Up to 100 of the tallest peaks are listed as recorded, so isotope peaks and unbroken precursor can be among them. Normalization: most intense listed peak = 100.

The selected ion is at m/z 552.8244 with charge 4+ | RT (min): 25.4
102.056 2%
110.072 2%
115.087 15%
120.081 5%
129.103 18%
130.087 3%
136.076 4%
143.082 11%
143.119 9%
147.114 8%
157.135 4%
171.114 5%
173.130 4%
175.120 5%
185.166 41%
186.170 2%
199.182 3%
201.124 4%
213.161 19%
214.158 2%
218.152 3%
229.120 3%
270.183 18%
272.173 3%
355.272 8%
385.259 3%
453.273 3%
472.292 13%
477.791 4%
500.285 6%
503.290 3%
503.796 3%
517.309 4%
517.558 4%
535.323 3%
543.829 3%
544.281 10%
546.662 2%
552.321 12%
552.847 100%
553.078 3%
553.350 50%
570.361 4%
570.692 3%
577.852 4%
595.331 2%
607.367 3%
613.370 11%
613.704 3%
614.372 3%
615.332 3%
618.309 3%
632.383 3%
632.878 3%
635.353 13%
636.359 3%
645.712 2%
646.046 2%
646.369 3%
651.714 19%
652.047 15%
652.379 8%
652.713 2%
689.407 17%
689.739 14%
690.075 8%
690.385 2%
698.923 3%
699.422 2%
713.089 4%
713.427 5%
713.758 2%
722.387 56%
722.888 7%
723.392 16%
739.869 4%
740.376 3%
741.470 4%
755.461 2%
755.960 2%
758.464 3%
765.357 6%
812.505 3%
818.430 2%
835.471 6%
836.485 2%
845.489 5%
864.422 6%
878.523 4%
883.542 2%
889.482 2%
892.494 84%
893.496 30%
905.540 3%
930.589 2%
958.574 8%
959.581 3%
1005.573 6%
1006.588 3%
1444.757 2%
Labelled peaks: [(175.120, "y1 +R"), (272.173, "y2 +P"), (385.259, "y3 +I"), (500.285, "y4 +D"), (613.370, "y5 +L"), (741.470, "y6 +K"), (812.505, "y7 +A"), (883.542, "y8 +A"), (477.791, "y9++ +A"), (577.852, "y11++ +SL"), (698.923, "y13++ +NK"), (755.461, "y14++ +L"), (570.361, "y16+++ +AK"), (651.714, "y18+++ +DE"), (689.407, "y19+++ +L"), (517.309, "y19++++"), (713.089, "y20+++ +A"), (143.082, "b2 +AA"), (690.385, "b14-NH3++"), (115.087, "a2"), (102.056, "imm E"), (517.558, "y19++++ isotope"), (570.692, "y16+++ isotope"), (614.372, "y5 isotope"), (652.047, "y18+++ isotope"), (652.379, "y18+++ 2nd isotope"), (652.713, "y18+++ 3rd isotope"), (689.739, "y19+++ isotope"), (690.075, "y19+++ 2nd isotope"), (699.422, "y13++ isotope"), (713.427, "y20+++ isotope"), (713.758, "y20+++ 2nd isotope"), (755.960, "y14++ isotope")]
Putative peptide: AALDEAKLNKSLAAAKLDIPR
Reliability: high
Also possible: none in contention
PTMs: none
Error: +2.1 ppm
Share of listed intensity explained: 22%
Bonds covered: 16 of 20
Protein: RNA polymerase sigma factor 54 interaction domain protein (DEACI_0791, A0A8S0X6T4)
Protein positions: 428-448

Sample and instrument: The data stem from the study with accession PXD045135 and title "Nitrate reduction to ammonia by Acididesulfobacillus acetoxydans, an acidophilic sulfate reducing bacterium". The sample material stems from Acididesulfobacillus acetoxydans. Sample details: strain: DSM 29876; material: cells; medium: anoxic basal medium with glycerol and yeast extract; time: mid-exponential phase; treatment: sulfate as electron acceptor (20 mM sulfate). Proteolytic enzyme: trypsin. Spectra from Orbitrap Exploris 480, fragmentation method HCD.